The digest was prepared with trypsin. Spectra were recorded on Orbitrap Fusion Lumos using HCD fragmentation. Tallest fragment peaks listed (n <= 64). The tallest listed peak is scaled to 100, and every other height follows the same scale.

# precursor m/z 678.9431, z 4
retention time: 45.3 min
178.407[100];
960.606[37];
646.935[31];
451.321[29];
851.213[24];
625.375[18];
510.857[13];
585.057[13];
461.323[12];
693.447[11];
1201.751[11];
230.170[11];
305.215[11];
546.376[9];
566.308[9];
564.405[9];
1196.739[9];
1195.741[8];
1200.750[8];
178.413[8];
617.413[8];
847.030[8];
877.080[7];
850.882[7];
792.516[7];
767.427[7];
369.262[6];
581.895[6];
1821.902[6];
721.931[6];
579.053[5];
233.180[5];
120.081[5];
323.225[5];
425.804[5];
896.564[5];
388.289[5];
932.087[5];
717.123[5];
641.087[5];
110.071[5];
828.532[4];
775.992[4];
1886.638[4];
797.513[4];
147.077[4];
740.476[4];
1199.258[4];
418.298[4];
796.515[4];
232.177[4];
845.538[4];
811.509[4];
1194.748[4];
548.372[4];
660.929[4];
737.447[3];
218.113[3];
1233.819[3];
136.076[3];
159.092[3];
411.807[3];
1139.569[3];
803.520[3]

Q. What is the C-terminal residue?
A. K, that is, lysine.

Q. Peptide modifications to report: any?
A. Yes, the peptide bears a TMTpro tag on the N-terminus, a TMTpro tag on K1, a TMTpro tag on K9 and a TMTpro tag on K15.

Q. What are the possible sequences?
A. [TMTpro]-K[TMTpro]IAVAAASK[TMTpro]PAVEIK[TMTpro]
Match confidence: near certain, 99%

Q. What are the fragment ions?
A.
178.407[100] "n/a";
960.606[37] "y6";
646.935[31] "n/a";
451.321[29] "y1";
851.213[24] "n/a";
625.375[18] "n/a";
510.857[13] "b4++";
585.057[13] "b9+++";
461.323[12] "b3++";
693.447[11] "y3";
1201.751[11] "n/a";
230.170[11] "n/a";
305.215[11] "cleaved tag";
546.376[9] "b5++";
566.308[9] "n/a";
564.405[9] "y2";
1196.739[9] "n/a";
1195.741[8] "n/a";
1200.750[8] "n/a";
178.413[8] "n/a";
617.413[8] "b7++";
847.030[8] "y11++";
877.080[7] "b9++";
850.882[7] "n/a";
792.516[7] "y4";
767.427[7] "n/a";
369.262[6] "b1++";
581.895[6] "b6++";
1821.902[6] "n/a";
721.931[6] "n/a";
579.053[5] "n/a";
233.180[5] "n/a";
120.081[5] "n/a";
323.225[5] "n/a";
425.804[5] "b2++";
896.564[5] "y12++";
388.289[5] "n/a";
932.087[5] "y13++";
717.123[5] "b13+++";
641.087[5] "b11+++";
110.071[5] "n/a";
828.532[4] "n/a";
775.992[4] "y9++";
1886.638[4] "n/a";
797.513[4] "n/a";
147.077[4] "n/a";
740.476[4] "y8++";
1199.258[4] "n/a";
418.298[4] "n/a";
796.515[4] "n/a";
232.177[4] "n/a";
845.538[4] "y5-H2O";
811.509[4] "y10++";
1194.748[4] "n/a";
548.372[4] "n/a";
660.929[4] "b8++";
737.447[3] "n/a";
218.113[3] "n/a";
1233.819[3] "b7";
136.076[3] "n/a";
159.092[3] "n/a";
411.807[3] "n/a";
1139.569[3] "n/a";
803.520[3] "n/a"

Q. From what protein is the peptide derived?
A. Cellular retinoic acid-binding protein 2 (CRABP2, P29373), residues 31 to 45.

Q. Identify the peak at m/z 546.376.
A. Identity of m/z 546.376: b5++ - the first 5 residues (KIAVA), charge 2+.

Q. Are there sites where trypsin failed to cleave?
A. 1, after K1.

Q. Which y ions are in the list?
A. y1, y2, y3, y4, y6, y8, y9, y10, y11, y12 and y13.